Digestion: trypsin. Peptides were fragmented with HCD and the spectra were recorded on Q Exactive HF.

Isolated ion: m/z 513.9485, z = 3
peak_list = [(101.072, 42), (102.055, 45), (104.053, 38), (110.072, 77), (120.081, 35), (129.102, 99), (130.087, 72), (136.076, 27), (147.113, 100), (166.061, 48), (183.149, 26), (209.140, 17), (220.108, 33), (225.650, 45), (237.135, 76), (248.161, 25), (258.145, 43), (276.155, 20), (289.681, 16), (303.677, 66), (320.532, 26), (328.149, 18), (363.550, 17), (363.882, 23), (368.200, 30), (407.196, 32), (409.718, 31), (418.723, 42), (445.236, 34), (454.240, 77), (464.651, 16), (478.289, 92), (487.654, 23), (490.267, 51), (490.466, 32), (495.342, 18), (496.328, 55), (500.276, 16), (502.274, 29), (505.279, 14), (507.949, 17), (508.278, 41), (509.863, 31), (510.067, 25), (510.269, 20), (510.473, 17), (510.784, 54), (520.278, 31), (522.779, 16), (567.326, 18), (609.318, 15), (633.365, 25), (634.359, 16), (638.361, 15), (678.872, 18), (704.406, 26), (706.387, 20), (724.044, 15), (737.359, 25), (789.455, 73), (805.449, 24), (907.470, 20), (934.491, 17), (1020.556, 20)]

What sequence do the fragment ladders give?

Given a precursor m/z of 513.9485 and a charge of 3+, the neutral mass equals 1538.824 Da.

Here is the y series, read from the C-terminus and starting from water plus a proton (19.018):
y1 147.113: +128.095 = K
y2 276.155: +129.042 = E
y3 407.196: +131.041 = M
y4 520.278: +113.082 = L/I
y5 633.365: +113.087 = L/I
y6 704.406: +71.041 = A
y7 805.449: +101.043 = T
y8 934.491: +129.042 = E
Step from the final y ion to the whole peptide (MH+): 605.34 = a gap of unknown composition

b series, N-terminal residue first, counted from a proton (1.007):
b? 478.289: +477.282 = a gap of unknown composition
b? 907.470: +429.181 = a gap of unknown composition
b? 1020.556: +113.086 = L/I

b 478.289 plus y 934.491 differs from the neutral mass plus two protons by 128.06 = Q

So far the sequence reads <477.282>QETALLMEK, with masses in place of the unread parts. I and L are not distinguished.

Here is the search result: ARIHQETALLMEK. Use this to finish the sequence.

- ARIH: calculated 477.281, observed 477.282
The peptide's calculated mass is 1538.824 Da.

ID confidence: 0.99
Peak identities:
147.113  y1+ +K
276.155  y2+ +E
407.196  y3+ +M
520.278  y4+ +L
633.365  y5+ +L
704.406  y6+ +A
805.449  y7+ +T
934.491  y8+ +E
490.267  y12+++
478.289  b4+
303.677  b5++ +Q
368.200  b6++ +E
418.723  b7++ +T
907.470  b8+ +A
454.240  b8++
1020.556  b9+ +L
510.784  b9++
567.326  b10++ +L
129.102  y1-H2O+
130.087  y1-NH3+
258.145  y2-H2O+
502.274  y4-H2O+
522.779  y9-H2O++
409.718  b7-H2O++
445.236  b8-H2O++
507.949  prec-H2O+++
508.278  prec-NH3+++
101.072  immonium Q
102.055  immonium E
104.053  immonium M
110.072  immonium H